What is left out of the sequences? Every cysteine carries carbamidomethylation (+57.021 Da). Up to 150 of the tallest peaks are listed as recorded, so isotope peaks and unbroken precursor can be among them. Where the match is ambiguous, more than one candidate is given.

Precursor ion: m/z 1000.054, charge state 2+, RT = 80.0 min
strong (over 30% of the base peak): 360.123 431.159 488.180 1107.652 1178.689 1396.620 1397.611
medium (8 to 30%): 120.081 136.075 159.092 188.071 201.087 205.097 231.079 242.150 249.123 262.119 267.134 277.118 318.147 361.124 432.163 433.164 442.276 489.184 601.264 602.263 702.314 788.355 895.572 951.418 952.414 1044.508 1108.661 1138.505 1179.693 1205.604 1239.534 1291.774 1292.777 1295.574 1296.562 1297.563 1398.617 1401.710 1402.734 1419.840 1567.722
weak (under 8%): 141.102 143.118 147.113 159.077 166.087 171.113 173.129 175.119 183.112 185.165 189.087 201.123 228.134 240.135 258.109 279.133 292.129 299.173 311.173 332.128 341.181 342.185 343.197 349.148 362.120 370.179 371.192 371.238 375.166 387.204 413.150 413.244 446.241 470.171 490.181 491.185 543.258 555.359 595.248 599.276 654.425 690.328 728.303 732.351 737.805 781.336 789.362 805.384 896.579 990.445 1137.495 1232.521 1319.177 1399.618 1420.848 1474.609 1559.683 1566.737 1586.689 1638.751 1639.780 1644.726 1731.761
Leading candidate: FEVGFGALAPDLQVIAPVR
Confidence in the match: 0.99
Modifications: none
Chemical formula: C94H147N23O25
Bonds covered: 11 of 18
Neutral mass: 1998.093 Da
Order not shown by the fragments: F1-E2, V3-F5, G6-A7, P10-D11, L12-Q13, P17-V18
Fragment annotation: 1107.652 y10, 1178.689 y11, 1108.661 y10 isotope, 1419.840 y14, 1291.774 y12, 895.572 y8, 249.123 a2, 120.081 F immonium, 277.118 b2, 442.276 y4, 1179.693 y11 isotope, 1292.777 y12 isotope, 262.119 int(GFG), 242.150 int(GAL), 690.328 b7-H2O, 1420.848 y14 isotope, 175.119 y1, 896.579 y8 isotope, 555.359 y5, 371.238 y3, 654.425 y6

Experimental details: Proteolytic enzyme: trypsin. Spectra were recorded on Q Exactive using HCD fragmentation.